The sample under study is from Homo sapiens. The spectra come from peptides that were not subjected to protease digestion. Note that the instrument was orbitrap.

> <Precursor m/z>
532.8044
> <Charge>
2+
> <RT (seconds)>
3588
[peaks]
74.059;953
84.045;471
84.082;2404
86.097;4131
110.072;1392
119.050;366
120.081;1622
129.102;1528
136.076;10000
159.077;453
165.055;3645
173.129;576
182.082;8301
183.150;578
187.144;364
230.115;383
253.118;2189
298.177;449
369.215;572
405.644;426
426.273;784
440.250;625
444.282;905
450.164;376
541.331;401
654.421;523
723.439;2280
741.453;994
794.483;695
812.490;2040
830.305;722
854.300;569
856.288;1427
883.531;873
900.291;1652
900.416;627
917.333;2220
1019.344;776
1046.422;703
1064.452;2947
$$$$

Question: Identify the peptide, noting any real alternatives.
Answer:
#1 KTLTPISAAY (near certain)

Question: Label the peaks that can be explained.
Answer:
immonium Y 136.08
y1 182.08
immonium L/I 86.10
immonium K-NH3 84.08
b7-H2O 723.44
y2 253.12
b8 812.49
b7 741.45
immonium T 74.06
b4 444.28
b9 883.53
b4-H2O 426.27
b8-H2O 794.48
int. PISAA 440.25
int. PISA 369.22
b6 654.42
int. SA 159.08
int. PIS 298.18
b5 541.33
int. SAA 230.12

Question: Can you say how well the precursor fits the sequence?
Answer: Error +2.7 ppm vs. calculated m/z 532.8030.

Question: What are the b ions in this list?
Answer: b4, b5, b6, b7, b8 and b9.